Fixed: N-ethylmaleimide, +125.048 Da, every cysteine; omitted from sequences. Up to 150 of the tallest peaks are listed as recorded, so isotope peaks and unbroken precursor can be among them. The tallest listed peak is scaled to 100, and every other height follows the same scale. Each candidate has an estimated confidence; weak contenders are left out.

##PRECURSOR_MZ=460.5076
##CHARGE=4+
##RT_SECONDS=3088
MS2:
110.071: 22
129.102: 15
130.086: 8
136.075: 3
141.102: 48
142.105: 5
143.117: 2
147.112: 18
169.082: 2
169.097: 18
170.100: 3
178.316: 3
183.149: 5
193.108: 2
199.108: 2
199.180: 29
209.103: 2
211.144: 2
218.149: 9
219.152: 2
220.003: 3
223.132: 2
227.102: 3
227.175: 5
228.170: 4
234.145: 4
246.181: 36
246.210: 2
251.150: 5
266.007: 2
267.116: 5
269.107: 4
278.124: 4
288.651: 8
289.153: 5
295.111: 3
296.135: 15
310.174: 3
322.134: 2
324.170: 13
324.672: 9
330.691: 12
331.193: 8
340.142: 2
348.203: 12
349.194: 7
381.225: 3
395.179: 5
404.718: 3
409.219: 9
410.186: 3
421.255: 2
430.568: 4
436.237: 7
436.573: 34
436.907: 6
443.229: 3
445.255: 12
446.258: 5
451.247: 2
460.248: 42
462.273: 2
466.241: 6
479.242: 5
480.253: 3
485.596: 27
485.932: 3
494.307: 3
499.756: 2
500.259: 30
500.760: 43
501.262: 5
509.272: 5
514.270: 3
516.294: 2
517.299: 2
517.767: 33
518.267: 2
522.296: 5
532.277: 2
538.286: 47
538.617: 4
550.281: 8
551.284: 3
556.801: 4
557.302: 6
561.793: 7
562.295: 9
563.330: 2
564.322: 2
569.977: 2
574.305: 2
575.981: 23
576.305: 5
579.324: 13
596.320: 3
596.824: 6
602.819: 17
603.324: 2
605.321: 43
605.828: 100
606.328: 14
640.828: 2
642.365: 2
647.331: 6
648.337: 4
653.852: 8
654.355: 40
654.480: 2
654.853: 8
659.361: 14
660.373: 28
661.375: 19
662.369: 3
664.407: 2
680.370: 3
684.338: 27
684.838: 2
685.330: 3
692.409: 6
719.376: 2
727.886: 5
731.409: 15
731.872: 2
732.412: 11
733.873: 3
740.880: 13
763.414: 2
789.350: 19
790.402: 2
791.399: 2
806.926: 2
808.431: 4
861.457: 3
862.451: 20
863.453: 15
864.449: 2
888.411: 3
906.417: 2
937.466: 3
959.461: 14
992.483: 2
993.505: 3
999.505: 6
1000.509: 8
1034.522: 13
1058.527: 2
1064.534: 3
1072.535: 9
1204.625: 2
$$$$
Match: LISAHLGIPEQYRDVK
Confidence in the match: 99%
Mods: none
Elemental formula: C83H135N23O24
Theoretical neutral mass: 1838.0050 Da
Cleavages seen: 13 of 15
Order not fixed by the main ion series: Y12-D14
Annotation: 110.071 -> imm H, 129.102 -> y1-H2O, 130.086 -> y1-NH3, 136.075 -> imm Y, 147.112 -> y1, 199.180 -> a2, 227.175 -> b2, 228.170 -> y2-H2O, 246.181 -> y2, 278.124 -> internal SAH-H2O, 296.135 -> internal SAH, 404.718 -> y6(2+), 409.219 -> internal ISAH, 421.255 -> internal HLGI, 485.596 -> y12(3+), 485.932 -> y12(3+) iso1, 509.272 -> y13(3+), 516.294 -> b10(2+), 517.767 -> y8(2+), 518.267 -> y8(2+) iso1, 538.286 -> y14(3+), 538.617 -> y14(3+) iso1, 574.305 -> y9(2+), 575.981 -> y15(3+), 602.819 -> y10(2+), 603.324 -> y10(2+) iso1, 659.361 -> y11(2+), 680.370 -> y5, 692.409 -> b7, 719.376 -> y12-NH3(2+), 727.886 -> y12(2+), 763.414 -> y13(2+), 789.350 -> internal PEQYRD, 791.399 -> y6-NH3, 806.926 -> y14(2+), 808.431 -> y6, 937.466 -> y7, 1034.522 -> y8, 1204.625 -> y10

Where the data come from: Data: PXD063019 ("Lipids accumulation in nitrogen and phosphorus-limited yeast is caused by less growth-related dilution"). The study's record names Yarrowia lipolytica and Rhodotorula toruloides. Conditions of this sample: strain: IFO0880; material: cells; method: label-free data-dependent acquisition, Orbitrap Fusion Lumos. The proteins underwent trypsin digestion. Precursors were fragmented using HCD.